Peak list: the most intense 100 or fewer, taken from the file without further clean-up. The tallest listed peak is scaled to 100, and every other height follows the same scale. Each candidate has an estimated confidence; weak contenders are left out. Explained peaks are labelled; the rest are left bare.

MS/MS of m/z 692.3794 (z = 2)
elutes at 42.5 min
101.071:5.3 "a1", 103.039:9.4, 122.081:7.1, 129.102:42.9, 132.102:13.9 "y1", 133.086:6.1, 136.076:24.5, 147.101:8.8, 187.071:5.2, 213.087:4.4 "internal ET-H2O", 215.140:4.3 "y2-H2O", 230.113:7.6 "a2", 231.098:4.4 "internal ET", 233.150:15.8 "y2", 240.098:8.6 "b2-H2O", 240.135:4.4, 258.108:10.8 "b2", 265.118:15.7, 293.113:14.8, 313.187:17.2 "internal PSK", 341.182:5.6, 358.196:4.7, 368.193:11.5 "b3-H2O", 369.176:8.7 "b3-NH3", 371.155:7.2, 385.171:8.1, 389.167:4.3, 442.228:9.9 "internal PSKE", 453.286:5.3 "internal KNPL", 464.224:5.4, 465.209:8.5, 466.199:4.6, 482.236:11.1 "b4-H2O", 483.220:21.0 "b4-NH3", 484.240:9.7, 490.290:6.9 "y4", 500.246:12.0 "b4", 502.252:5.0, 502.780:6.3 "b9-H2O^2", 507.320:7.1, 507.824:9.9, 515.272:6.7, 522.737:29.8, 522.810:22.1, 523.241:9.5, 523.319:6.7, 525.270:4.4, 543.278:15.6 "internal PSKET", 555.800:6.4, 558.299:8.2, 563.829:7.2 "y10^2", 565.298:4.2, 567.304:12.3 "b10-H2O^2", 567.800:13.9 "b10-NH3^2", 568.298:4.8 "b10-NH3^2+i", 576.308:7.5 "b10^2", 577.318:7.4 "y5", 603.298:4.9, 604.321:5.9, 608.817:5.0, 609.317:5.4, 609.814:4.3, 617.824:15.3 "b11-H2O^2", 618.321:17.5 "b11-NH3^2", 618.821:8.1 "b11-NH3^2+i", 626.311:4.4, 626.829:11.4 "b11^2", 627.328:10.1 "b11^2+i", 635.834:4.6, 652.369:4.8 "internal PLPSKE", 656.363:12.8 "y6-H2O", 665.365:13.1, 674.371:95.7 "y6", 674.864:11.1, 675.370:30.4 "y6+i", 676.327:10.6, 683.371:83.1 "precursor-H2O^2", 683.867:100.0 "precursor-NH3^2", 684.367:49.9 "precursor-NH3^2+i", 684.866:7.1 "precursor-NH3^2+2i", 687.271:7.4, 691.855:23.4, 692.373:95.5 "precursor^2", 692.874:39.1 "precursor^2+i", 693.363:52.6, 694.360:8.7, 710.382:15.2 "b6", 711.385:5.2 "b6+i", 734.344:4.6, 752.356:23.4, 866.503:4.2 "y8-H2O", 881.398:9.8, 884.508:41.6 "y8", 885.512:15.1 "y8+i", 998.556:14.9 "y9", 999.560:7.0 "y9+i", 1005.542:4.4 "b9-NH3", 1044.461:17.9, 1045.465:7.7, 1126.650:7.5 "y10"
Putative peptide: QEKNPLPSKETI (0.99)
Mods: none
Theoretical neutral mass: 1382.7405 Da
Mass error: +2.7 ppm
Share of listed intensity explained: 64%
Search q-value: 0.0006

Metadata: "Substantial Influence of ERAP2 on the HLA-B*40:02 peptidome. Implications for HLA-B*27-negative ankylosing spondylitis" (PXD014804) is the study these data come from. Organism(s): Homo sapiens. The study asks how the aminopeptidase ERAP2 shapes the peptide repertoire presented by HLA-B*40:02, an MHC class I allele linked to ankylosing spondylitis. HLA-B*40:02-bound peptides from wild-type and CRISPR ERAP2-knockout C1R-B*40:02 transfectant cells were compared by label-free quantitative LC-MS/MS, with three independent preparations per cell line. Recorded for this sample: strain: HMy2.C1R transfected with HLA-B*40:02; material: B lymphoblastoid cells; extract: HLA class I-bound peptides (W6/32 immunoaffinity, acid elution). Enzyme: none (no digestion step). The peptide ions were fragmented by HCD; the mass spectrometer was Q Exactive.